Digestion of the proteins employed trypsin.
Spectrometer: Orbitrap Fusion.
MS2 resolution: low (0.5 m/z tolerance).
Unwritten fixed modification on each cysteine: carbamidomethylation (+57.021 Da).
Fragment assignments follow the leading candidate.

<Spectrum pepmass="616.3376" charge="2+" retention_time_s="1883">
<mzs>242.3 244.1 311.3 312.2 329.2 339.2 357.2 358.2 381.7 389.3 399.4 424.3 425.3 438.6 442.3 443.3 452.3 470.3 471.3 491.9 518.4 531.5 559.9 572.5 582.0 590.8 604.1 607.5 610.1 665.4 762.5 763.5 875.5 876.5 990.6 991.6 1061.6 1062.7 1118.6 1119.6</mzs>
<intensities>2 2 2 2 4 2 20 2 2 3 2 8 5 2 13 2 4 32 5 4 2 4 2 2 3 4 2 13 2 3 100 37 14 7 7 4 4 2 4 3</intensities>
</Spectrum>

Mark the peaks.
389.3: y3, 665.4: y5, 762.5: y6, 381.7: y6^2+, 875.5: y7, 990.6: y8, 1061.6: y9, 531.5: y9^2+, 1118.6: y10, 559.9: y10^2+, 357.2: b4, 470.3: b5, 339.2: b4-H2O, 452.3: b5-H2O, 329.2: a4, 442.3: a5, 607.5: parent-H2O^2+, 358.2: b4 isotope, 471.3: b5 isotope, 763.5: y6 isotope, 876.5: y7 isotope, 991.6: y8 isotope, 1062.7: y9 isotope, 1119.6: y10 isotope

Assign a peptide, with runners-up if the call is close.
IGADLPFETLR (confidence 99%)

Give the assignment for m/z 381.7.
m/z 381.7 is identified as y6^2+, representing the last 6 residues (PFETLR), charge 2+.

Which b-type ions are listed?
b4 and b5.

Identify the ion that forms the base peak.
m/z 762.5: y6, the last 6 residues (PFETLR), charge 1+.

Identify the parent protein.
NAD(P)-binding protein (PTZ04_05920, A0ABT5UP82), residues 265 to 275; it is shared, with other genes numbering 1.